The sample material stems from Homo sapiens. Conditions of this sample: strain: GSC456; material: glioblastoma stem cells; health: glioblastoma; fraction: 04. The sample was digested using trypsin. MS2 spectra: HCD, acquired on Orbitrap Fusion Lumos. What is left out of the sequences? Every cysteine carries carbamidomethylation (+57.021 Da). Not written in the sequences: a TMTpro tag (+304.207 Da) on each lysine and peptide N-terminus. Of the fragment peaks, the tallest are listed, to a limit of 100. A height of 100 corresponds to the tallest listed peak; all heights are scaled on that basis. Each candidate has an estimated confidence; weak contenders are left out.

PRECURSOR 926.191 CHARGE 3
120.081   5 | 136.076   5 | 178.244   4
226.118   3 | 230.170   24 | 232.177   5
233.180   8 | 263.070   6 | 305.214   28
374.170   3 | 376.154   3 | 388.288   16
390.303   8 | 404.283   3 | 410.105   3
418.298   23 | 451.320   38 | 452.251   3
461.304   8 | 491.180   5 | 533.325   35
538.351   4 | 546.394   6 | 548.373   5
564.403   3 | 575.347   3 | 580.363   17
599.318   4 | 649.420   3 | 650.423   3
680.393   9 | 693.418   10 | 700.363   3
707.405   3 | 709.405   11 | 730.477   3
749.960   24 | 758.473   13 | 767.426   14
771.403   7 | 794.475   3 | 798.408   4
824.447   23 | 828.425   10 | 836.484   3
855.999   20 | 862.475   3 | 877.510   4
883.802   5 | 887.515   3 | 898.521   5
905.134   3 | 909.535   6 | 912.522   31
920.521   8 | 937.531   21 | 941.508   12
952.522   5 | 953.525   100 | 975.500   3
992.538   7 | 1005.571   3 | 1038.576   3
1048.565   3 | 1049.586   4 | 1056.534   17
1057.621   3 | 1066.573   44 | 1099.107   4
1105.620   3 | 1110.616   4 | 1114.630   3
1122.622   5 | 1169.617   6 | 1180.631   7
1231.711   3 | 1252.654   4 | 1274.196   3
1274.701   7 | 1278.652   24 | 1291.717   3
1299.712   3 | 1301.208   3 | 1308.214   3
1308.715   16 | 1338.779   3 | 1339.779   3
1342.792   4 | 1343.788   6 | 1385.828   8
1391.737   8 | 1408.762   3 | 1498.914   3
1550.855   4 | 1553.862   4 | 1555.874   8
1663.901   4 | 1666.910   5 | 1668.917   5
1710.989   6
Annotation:
451.320	y1
580.363	y2
709.405	y3
953.525	y5
1385.828	y6
693.418	y6++
1498.914	y7
749.960	y7++
1710.989	y9
855.999	y9++
920.521	y10++
1005.571	y12++
1122.622	y14++
418.298	b1
533.325	b2
680.393	b3
767.426	b4
824.447	b5
937.531	b6
1066.573	b7
1278.652	b9
1391.737	b10
912.522	b11++
1099.107	b14++
1048.565	b7-H2O
390.303	a1
909.535	a6
1038.576	a7
374.170	int. PFE
546.394	int. IK
758.473	int. PDIK
120.081	immonium F
305.214	whole tag
Sequence: LDFSGIEPDIKPFEEK
Estimated probability: 99%
Modified residues: only the fixed ones
Formula: C110[13C]21H205N21[15N]6O37
Calculated monoisotopic mass: 2775.5516 Da
Intensity explained: 62%
Bonds covered: 13 of 15
Protein's organism: Homo sapiens
Observed mass: 2775.551 Da